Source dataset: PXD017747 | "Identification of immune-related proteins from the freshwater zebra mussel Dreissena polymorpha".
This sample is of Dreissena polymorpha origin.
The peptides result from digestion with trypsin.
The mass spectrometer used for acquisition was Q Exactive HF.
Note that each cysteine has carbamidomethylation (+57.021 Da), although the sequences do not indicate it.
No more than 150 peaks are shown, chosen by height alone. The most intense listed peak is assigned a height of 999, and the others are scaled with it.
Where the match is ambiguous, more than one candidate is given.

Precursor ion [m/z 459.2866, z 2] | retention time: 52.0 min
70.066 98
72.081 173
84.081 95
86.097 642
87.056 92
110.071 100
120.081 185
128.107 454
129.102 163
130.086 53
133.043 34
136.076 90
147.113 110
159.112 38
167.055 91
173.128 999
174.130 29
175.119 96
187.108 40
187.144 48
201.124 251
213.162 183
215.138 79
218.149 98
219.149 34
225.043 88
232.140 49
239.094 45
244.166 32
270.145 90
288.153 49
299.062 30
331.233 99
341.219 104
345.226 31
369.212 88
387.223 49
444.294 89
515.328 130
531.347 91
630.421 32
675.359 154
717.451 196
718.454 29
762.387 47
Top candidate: SLSVTLGLK, 95%
PTMs: none | Molecular formula: C41H76N10O13 | Calculated mass: 916.5593 Da | Bonds covered: 4 of 8 | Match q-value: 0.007 | From protein: Uncharacterized protein (DPMN_194463, A0A9D3XYP0) | Residues: 332-340 | Organism: Dreissena polymorpha | Precursor neutral mass: 916.559 Da | Stretches of unproven order: S1-L2, T5-L8
Assignments: 147.113 y1 | 531.347 y5 | 630.421 y6 | 717.451 y7 | 201.124 b2 | 288.153 b3 | 387.223 b4 | 129.102 y1-H2O | 130.086 y1-NH3 | 270.145 b3-H2O | 369.212 b4-H2O | 173.128 a2 | 159.112 int. SV-CO | 187.108 int. SV | 187.144 int. TL-CO | 215.138 int. TL | 72.081 imm(V) | 84.081 imm(K-NH3) | 86.097 imm(L/I) | 174.130 a2 iso1 | 718.454 y7 iso1